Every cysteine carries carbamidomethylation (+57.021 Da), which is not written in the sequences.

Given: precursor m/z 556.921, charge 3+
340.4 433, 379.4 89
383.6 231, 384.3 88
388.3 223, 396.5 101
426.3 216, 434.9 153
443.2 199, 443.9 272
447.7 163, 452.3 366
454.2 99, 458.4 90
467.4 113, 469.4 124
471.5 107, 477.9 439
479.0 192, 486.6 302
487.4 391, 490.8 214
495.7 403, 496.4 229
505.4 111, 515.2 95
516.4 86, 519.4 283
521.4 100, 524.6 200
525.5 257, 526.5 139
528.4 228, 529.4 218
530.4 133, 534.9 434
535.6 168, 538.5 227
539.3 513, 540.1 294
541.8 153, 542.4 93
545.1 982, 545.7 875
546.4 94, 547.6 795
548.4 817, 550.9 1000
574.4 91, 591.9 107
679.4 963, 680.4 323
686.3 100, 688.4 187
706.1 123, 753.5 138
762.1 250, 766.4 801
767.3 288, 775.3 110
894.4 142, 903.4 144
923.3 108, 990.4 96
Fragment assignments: 454.2 = y(3) +CFK | 679.4 = y(5) +PQ | 340.4 = y(5) 2+ | 766.4 = y(6) +S | 894.4 = y(7) +Q | 447.7 = y(7) 2+ | 548.4 = y(9) 2+ +NS | 775.3 = b(7) | 388.3 = b(7) 2+ | 903.4 = b(8) +Q | 452.3 = b(8) 2+ | 990.4 = b(9) +S | 495.7 = b(9) 2+ | 688.4 = b(6) or b(12) 2+ | 762.1 = b(13) 2+ or y(13)-H2O 2+ | 550.9 = prec-H2O 3+ | 680.4 = y(5) isotope | 767.3 = y(6) isotope
Candidate: KMEGQNSQSPQCFK - 0.99
Chemical formula: C68H109N21O24S2
Calculated mass: 1667.7396 Da
Matched intensity: 39%
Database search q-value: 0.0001
Neutral mass: 1667.741 Da
Residues the ladder does not order: K1-Q5, N6-S7, P10-Q11, C12-K14

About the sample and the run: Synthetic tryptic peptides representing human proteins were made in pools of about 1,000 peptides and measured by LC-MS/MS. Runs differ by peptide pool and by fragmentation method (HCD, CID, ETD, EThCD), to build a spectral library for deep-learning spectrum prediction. Recorded for this sample: run type: standard; material: synthetic tryptic peptide pool. The instrument in this experiment was Orbitrap Fusion ETD; ions were fragmented by CID. Expect fragment mass errors of up to 0.5 m/z. Material: synthetic peptides.